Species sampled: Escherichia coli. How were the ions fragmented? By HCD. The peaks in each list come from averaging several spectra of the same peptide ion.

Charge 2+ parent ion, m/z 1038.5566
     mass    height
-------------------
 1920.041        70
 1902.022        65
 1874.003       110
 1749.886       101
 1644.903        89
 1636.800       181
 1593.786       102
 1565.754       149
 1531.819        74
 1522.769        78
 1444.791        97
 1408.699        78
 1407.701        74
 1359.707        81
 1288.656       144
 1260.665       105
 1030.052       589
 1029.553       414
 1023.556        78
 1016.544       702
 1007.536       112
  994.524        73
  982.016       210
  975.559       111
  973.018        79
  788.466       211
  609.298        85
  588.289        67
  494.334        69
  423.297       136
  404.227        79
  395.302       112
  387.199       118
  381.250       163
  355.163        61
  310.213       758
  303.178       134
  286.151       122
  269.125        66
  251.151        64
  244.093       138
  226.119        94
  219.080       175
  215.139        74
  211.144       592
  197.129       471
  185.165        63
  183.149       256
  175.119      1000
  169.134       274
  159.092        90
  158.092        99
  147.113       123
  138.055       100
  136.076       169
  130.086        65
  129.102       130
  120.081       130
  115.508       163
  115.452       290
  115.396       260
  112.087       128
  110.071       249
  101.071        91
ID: IPVIAGTGANATAEAISLTQR and a sodium ion in place of a proton (+21.982 Da), position not fixed by the fragments (almost certain)
Protein: 4-hydroxy-tetrahydrodipicolinate synthase (dapA, P0A6L2)
Species: Escherichia coli
Assignments:
* 101.071 = Imm-Q
* 112.087 = Imm-R-NH3
* 158.092 = y1-NH3
* 169.134 = internal-PV-CO
* 175.119 = y1
* 183.149 = a2
* 197.129 = internal-PV
* 211.144 = b2
* 215.139 = internal-LT
* 286.151 = y2-NH3
* 303.178 = y2
* 310.213 = b3
* 381.250 = internal-PVIA
* 387.199 = y3-NH3
* 395.302 = a4
* 404.227 = y3
* 423.297 = b4
* 494.334 = b5
* 788.466 = y7
* 973.018 = y20-H2O++
* 982.016 = y20++
* 1029.553 = precursor-H2O++
* 1030.052 = precursor-NH3++
* 1260.665 = a14
* 1288.656 = b14
* 1565.754 = y16-NH3
* 1636.800 = y17-NH3
* 1749.886 = y18-NH3